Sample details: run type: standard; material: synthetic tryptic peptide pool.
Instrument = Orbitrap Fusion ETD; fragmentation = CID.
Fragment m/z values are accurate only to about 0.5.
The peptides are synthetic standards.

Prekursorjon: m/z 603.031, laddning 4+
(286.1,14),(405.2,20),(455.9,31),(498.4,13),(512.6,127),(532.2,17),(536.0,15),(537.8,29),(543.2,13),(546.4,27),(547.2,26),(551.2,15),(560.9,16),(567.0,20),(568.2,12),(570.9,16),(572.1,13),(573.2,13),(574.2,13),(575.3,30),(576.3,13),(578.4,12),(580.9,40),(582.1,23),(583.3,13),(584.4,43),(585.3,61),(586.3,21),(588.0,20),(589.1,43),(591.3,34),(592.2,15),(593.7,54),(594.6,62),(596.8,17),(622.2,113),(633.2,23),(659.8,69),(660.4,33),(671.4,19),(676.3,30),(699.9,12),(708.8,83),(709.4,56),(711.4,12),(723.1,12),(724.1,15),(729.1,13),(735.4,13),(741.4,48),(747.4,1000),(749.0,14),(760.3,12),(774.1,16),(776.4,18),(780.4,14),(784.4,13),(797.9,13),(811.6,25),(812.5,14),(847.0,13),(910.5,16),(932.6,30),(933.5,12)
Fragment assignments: 747.4 = b7 | 622.2 = y16^3+ | 633.2 = b6
Best candidate: AVDFLSNEGHIYSTVDDDHFK
Match probability: 0.98
Close rivals: none
Mods: none
Molecular formula: C107H153N27O37
Monoisotopic mass: 2408.0921 Da
Explained intensity: 42%
Cleavages seen: 3 of 20
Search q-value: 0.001
Observed mass: 2408.095 Da